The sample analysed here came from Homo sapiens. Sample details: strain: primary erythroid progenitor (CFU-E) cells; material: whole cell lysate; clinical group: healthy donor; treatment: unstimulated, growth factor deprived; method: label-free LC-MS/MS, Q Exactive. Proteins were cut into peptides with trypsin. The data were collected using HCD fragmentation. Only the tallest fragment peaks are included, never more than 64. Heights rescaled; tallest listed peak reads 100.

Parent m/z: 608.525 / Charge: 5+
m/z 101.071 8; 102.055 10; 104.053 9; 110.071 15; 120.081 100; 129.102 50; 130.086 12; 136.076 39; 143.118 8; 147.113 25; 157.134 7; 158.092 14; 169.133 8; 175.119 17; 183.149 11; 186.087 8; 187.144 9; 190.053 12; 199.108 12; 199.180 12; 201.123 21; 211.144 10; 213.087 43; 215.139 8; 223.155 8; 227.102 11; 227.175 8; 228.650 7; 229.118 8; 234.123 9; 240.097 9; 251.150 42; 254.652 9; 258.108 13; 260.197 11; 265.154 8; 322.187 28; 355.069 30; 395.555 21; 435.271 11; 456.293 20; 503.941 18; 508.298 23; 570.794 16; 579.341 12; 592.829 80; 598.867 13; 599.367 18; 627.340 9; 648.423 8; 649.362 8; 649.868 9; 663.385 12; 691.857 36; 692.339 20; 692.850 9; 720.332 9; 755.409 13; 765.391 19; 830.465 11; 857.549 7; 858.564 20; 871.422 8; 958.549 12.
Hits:
1. LHAIIDPNHEIEFPDIPEKDLQDVLK (prob. 99%)
Modified residues: none
Chemical formula: C138H216N34O43
Monoisotopic mass: 3037.5761 Da
Explained intensity: 65%
Bond coverage: 14 of 25
Protein match: Dual specificity protein kinase TTK (TTK, P33981)
Location: 744-769
Taxon: Homo sapiens
Residues whose order the peaks leave open: L1-H2, I5-D6, P7-E10, P14-D15, P17-E18, D20-V24
Marked peaks: {"101.071": "immonium Q", "102.055": "immonium E", "110.071": "immonium H", "120.081": "immonium F", "129.102": "y1-18", "130.086": "y1-17", "147.113": "y1", "183.149": "internal IP-28", "199.108": "internal PE-28", "199.180": "internal II-28", "201.123": "internal ID-28", "211.144": "internal IP", "213.087": "internal DP", "223.155": "a2", "227.102": "internal PE", "227.175": "internal II", "229.118": "internal ID", "251.150": "b2", "260.197": "y2", "322.187": "b3", "395.555": "y10(3+)", "435.271": "b4", "503.941": "y13(3+)", "570.794": "b10(2+)", "592.829": "y10(2+)", "627.340": "b11(2+)", "663.385": "b6", "691.857": "b12(2+)", "720.332": "internal PNHEIE", "755.409": "y13(2+)", "765.391": "b13(2+)", "830.465": "y7", "871.422": "b15(2+)", "958.549": "y8"}